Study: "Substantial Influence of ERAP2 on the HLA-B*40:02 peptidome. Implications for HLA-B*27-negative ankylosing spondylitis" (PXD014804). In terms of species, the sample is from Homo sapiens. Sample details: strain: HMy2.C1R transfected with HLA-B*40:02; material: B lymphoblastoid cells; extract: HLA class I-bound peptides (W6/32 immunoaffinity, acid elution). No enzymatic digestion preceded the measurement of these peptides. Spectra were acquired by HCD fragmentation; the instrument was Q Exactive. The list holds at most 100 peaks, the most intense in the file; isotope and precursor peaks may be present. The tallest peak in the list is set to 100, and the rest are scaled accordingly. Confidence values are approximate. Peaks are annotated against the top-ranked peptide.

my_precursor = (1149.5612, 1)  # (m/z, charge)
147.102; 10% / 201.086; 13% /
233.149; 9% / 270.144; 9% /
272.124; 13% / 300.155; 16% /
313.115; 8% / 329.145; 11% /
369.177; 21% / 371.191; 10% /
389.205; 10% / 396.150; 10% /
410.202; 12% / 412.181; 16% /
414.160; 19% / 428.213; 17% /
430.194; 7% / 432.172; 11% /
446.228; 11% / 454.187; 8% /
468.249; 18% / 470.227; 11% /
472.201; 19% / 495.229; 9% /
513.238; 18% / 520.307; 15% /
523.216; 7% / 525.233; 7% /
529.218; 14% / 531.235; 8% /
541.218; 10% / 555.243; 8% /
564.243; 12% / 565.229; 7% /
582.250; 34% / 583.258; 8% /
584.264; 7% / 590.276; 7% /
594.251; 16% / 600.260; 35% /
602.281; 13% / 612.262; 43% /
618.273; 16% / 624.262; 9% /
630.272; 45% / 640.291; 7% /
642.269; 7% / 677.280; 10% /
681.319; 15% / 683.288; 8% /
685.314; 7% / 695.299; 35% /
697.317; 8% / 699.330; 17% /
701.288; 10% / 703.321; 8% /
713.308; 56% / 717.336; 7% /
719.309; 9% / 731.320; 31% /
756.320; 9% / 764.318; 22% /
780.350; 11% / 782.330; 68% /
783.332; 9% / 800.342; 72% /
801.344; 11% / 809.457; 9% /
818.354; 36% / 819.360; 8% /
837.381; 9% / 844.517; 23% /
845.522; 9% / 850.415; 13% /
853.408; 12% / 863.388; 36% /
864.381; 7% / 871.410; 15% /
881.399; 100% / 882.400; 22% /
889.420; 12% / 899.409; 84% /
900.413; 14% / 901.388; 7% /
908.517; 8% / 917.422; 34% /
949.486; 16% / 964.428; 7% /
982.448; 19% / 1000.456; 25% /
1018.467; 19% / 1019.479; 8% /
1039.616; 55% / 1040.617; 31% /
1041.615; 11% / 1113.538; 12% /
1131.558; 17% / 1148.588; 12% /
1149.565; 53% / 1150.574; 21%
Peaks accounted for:
233.149  y2
850.415  y9
949.486  y10
201.086  b2
300.155  b3
472.201  b5
630.272  b7
731.320  b8
818.354  b9
917.422  b10
1018.467  b11
612.262  b7-H2O
713.308  b8-H2O
800.342  b9-H2O
899.409  b10-H2O
1000.456  b11-H2O
602.281  a7
703.321  a8
889.420  a10
1131.558  p-H2O
1149.565  p
272.124  internal VGD
329.145  internal VGDG
389.205  internal TTSV
801.344  b9-H2O M+1
819.360  b9 M+1
900.413  b10-H2O M+1
1019.479  b11 M+1
1150.574  p M+1
Leading candidate: AEVGDGTTSVTL
P(correct): 99%
Mods: none
Elemental formula: C47H80N12O21
Calculated monoisotopic mass: 1148.5561 Da
Mass error: -1.9 ppm
Intensity explained: 40%
Protein match: T-complex protein 1 subunit eta (CCT7, Q99832)
Location: 88-99
Taxon: Homo sapiens
Precursor neutral mass: 1148.554 Da
Residues whose order the peaks leave open: A1-E2, G4-D5, G6-T7